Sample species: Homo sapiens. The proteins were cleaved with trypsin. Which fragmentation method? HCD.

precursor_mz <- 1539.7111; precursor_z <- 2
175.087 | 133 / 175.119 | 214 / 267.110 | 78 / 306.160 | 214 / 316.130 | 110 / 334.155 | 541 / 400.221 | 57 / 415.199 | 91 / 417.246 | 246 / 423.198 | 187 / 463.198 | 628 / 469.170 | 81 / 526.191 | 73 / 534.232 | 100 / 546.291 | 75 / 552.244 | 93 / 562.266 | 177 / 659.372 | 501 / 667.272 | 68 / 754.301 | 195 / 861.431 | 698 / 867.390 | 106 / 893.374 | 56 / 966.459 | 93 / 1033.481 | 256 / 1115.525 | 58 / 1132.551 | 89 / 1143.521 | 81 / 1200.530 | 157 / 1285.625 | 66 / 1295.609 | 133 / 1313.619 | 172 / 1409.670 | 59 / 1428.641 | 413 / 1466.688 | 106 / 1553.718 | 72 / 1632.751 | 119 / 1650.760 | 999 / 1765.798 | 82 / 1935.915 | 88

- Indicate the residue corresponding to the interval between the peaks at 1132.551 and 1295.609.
  gap=163.058; residue=tyrosine (Y); residue mass=163.063

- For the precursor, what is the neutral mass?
  (m/z − 1.00728) × 2 = 3077.408 Da.

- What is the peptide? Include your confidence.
  FWEVISDEHGIDPSGNYVGDSDLQ[+0.9840]LER
Confidence in the match: fairly confident, 90%

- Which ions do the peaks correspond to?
  175.119 [y1], 267.110 [internal EH], 306.160 [a2], 316.130 [internal WE], 334.155 [b2], 400.221 [y3-17], 415.199 [internal WEV], 417.246 [y3], 423.198 [internal HGID], 463.198 [b3], 469.170 [internal SDEH], 546.291 [y4], 562.266 [b4], 659.372 [y5], 861.431 [y7], 1033.481 [y9], 1115.525 [y10-17], 1132.551 [y10], 1143.521 [b9], 1200.530 [b10], 1285.625 [a11], 1295.609 [y11], 1313.619 [b11], 1409.670 [y12], 1428.641 [b12], 1466.688 [y13], 1553.718 [y14], 1632.751 [y15-18], 1650.760 [y15], 1765.798 [y16], 1935.915 [y18]